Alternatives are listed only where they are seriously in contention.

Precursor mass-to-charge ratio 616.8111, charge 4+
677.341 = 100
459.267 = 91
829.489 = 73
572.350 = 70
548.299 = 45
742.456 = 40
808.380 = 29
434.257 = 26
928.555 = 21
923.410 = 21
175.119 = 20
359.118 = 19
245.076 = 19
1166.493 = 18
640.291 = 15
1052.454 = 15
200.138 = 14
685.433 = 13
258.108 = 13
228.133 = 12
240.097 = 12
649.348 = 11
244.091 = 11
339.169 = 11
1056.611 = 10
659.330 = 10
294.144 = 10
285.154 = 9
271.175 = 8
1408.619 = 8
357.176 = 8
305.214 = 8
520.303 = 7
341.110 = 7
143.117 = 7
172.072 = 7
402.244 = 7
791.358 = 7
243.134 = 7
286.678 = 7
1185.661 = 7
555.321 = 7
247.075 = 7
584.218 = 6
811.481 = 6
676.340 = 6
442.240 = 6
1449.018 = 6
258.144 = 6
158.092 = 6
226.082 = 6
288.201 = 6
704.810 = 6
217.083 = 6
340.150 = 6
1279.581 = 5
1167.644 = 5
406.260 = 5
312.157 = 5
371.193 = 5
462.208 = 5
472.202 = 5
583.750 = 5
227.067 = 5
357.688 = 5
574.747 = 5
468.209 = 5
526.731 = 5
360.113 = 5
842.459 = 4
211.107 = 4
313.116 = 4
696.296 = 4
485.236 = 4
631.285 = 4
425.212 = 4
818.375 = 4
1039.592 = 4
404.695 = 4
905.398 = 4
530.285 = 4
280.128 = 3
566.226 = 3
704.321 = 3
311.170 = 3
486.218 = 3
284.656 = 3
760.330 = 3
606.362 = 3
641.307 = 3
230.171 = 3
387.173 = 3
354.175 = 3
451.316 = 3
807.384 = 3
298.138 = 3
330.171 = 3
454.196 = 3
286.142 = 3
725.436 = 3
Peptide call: (tmtpro)-ENEMDENLEQVSGIIGNLR (firm, 99%)
Mods: a TMTpro tag on the N-terminus; Explained intensity: 82%; Backbone bonds with an ion: 18 of 18; From protein: Synaptosomal-associated protein 25 (SNAP25, P60880); Precursor neutral mass: 2463.215 Da; Residues whose order the peaks leave open: none
Fragment annotation:
ion	m/z
y1-NH3	158.09
int GN	172.07
y1	175.12
int NL-CO	200.14
int DE-CO	217.08
int NE-H2O	226.08
int DE-H2O	227.07
int NL	228.13
int EQ-H2O	240.10
int LE	243.13
int NE	244.09
int DE	245.08
int MD	247.08
int EQ	258.11
int SGI	258.14
y2-NH3	271.18
int IGN	285.15
y5^2	286.68
y2	288.20
intact tag	305.21
int DEN-H2O	341.11
int ENL	357.18
int DEN	359.12
int LEQ	371.19
y3	402.24
a1	406.26
b1	434.26
y4-NH3	442.24
y4	459.27
int DENL	472.20
int NLEQ	485.24
int ENLE	486.22
a2	520.30
b2-H2O	530.29
b2	548.30
y5-NH3	555.32
y5	572.35
a3	649.35
b3-H2O	659.33
b3	677.34
y6	685.43
y7-NH3	725.44
y7	742.46
b4-NH3	791.36
b4	808.38
y8-H2O	811.48
y8	829.49
b5-H2O	905.40
b5	923.41
y9	928.56
y10-NH3	1039.59
b6	1052.45
y10	1056.61
b7	1166.49
y11-H2O	1167.64
y11	1185.66
b8	1279.58
b9	1408.62

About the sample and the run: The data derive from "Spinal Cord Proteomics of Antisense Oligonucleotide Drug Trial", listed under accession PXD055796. The analysed material came from Homo sapiens. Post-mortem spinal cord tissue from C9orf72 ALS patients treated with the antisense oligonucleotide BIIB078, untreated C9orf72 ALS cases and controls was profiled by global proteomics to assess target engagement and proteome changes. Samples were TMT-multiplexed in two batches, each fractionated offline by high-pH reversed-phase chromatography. Recorded for this sample: run type: fraction series; material: spinal cord tissue; extract: high-pH reversed-phase peptide fraction; fraction: 55. The protein sample was treated with trypsin for digestion. Peptides were fragmented with HCD and the spectra were recorded on Orbitrap Astral.